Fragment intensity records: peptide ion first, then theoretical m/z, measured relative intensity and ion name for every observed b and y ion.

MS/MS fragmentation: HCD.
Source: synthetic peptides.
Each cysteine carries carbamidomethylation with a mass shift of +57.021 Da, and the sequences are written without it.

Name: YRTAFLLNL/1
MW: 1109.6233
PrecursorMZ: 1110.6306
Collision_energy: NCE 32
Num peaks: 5
320.172 96 b2
639.325 50 b5
752.409 59 b6
865.493 58 b7
979.536 100 b8

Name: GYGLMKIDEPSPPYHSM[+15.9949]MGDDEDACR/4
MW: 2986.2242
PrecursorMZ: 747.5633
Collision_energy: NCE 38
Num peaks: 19
175.119 40 y1
221.092 44 b2
278.114 54 b3
335.150 10 y2
391.198 18 b4
406.187 100 y3
521.214 37 y4
522.238 14 b5
650.256 52 y5
720.253 16 y12^2
765.283 50 y6
850.311 14 y14^2
878.444 15 b8
880.310 13 y7
898.837 68 y15^2
937.332 44 y8
1007.487 39 b9
1068.372 23 y9
1302.439 19 y11

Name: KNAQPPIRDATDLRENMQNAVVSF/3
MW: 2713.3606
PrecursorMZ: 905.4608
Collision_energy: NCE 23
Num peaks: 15
166.086 25 y1
253.118 74 y2
352.187 18 y3
510.783 4 b9^2
654.339 16 b12^2
910.474 6 b16^2
1040.018 8 y18^2
1040.024 8 b18^2
1097.045 20 b19^2
1132.564 60 b20^2
1137.071 20 y20^2
1182.098 100 b21^2
1231.632 58 b22^2
1293.640 9 y23^2
1294.621 6 y11

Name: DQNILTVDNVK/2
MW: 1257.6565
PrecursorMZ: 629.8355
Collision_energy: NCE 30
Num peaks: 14
147.113 3 y1
244.093 64 b2
246.181 2 y2
358.136 58 b3
360.224 11 y3
471.220 18 b4
475.251 17 y4
574.320 15 y5
584.304 2 b5
675.367 57 y6
685.352 1 b6
788.451 100 y7
901.535 19 y8
1015.578 33 y9

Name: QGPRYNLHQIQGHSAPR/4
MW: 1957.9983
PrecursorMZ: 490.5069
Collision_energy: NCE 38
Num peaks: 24
175.119 21 y1
186.087 2 b2
272.172 23 y2
284.154 14 y5^2
312.664 4 y6^2
343.209 18 y3
376.694 4 y7^2
377.532 3 y10^3
430.241 100 y4
433.236 3 y8^2
439.241 1 b4
483.749 26 b8^2
547.778 12 b9^2
565.794 4 y10^2
567.300 15 y5
602.305 2 b5
604.320 5 b10^2
624.321 33 y6
716.347 17 b6
752.380 26 y7
829.432 18 b7
865.464 15 y8
966.490 8 b8
993.522 8 y9

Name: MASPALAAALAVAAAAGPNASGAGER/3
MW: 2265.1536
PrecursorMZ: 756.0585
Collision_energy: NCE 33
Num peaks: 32
175.119 10 y1
203.085 17 b2
245.124 1 y5^2
290.117 16 b3
304.162 1 y2
361.183 4 y3
429.707 25 y9^2
432.220 2 y4
458.207 13 b5
458.218 13 y10^2
489.242 11 y5
493.736 3 y11^2
529.255 3 y12^2
571.291 6 b6
576.274 20 y6
642.328 6 b7
647.311 10 y7
713.365 7 b8
761.354 6 y8
784.402 14 b9
858.406 68 y9
897.486 9 b10
915.428 100 y10
968.523 18 b11
986.465 44 y11
1057.502 20 y12
1067.592 4 b12
1128.539 17 y13
1138.629 2 b13
1199.576 12 y14
1298.645 3 y15
1369.682 2 y16